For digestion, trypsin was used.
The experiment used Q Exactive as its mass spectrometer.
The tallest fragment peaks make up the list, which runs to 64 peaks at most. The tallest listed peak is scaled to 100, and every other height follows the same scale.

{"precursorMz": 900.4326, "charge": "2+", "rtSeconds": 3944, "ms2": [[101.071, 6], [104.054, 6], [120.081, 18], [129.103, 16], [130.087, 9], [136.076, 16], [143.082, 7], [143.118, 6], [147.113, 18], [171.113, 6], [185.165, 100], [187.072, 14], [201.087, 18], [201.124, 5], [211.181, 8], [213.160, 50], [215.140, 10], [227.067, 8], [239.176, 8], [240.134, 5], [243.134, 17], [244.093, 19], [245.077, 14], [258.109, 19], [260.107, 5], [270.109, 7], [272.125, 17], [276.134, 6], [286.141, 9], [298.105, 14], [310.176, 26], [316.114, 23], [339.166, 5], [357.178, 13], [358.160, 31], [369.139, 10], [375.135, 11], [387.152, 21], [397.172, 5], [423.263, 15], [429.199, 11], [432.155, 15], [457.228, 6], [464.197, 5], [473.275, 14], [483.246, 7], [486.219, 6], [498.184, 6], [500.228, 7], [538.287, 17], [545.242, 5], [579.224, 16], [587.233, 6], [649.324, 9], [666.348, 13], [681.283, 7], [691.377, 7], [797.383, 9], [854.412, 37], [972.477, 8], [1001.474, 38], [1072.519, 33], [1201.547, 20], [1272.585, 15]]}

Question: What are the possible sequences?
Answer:
1. VLEDAAEAFGMQDLYK (0.99)

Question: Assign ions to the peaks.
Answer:
Imm-Q: 101.07
Imm-M: 104.05
Imm-F: 120.08
y1-H2O: 129.10
y1-NH3: 130.09
Imm-Y: 136.08
internal AA: 143.08
y1: 147.11
a2: 185.17
internal DA: 187.07
internal AE: 201.09
b2: 213.16
internal LE-CO: 215.14
internal ED-H2O: 227.07
internal LE: 243.13
internal QD: 244.09
internal ED: 245.08
internal DAA: 258.11
internal MQ: 260.11
internal AAE: 272.13
internal AFG: 276.13
internal EDA-H2O: 298.11
y2: 310.18
internal EDA: 316.11
internal QDL: 357.18
internal LED: 358.16
internal MQD: 375.14
internal EDAA: 387.15
y3: 423.26
internal LEDA: 429.20
internal GMQD: 432.16
b4: 457.23
internal FGMQ: 464.20
y4: 538.29
y5-NH3: 649.32
y5: 666.35
y6: 797.38
y7: 854.41
y8: 1001.47
y9: 1072.52
y10: 1201.55
y11: 1272.59

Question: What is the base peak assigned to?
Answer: The ion observed at m/z 185.165 is a2. It represents the first 2 residues (VL), charge 1+, minus CO.

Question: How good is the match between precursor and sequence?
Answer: Calculated m/z: 900.4297; error: +3.3 ppm.

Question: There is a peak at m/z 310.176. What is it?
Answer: The ion y2 accounts for m/z 310.176: the last 2 residues (YK), charge 1+.